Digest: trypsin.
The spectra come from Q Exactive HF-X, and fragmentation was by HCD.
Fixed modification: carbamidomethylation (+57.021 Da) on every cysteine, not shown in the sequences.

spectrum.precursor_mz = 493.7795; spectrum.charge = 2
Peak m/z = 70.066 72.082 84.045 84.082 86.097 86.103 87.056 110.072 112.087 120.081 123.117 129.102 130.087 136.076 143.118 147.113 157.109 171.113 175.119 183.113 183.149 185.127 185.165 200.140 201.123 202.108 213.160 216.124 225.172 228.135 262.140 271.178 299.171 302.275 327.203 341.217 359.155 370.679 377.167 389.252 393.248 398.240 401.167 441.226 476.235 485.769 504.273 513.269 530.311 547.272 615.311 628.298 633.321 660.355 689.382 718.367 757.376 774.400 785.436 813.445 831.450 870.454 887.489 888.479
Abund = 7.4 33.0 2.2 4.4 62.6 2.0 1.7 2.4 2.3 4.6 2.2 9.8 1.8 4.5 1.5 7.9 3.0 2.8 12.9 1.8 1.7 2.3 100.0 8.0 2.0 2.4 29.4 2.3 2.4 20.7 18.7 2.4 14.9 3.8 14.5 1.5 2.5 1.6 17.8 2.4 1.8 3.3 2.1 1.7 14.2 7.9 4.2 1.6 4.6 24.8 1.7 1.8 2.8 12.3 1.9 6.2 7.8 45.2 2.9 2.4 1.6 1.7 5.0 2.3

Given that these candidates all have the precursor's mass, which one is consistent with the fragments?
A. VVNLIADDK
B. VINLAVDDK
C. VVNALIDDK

B, namely VINLAVDDK.

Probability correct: 99%
Ions assigned:
72.082 → Imm-V
84.082 → Imm-K-NH3
86.097 → Imm-L/I
87.056 → Imm-N
129.102 → y1-H2O
130.087 → y1-NH3
143.118 → int AV-CO
147.113 → y1
171.113 → int AV
185.127 → int LA
185.165 → a2
200.140 → int IN-CO
213.160 → b2
228.135 → int IN
262.140 → y2
299.171 → int NLA
327.203 → b3
341.217 → int INL
359.155 → y3-H2O
377.167 → y3
398.240 → int NLAV
401.167 → int AVDD
476.235 → y4
547.272 → y5
660.355 → y6
757.376 → y7-NH3
774.400 → y7
870.454 → y8-NH3
887.489 → y8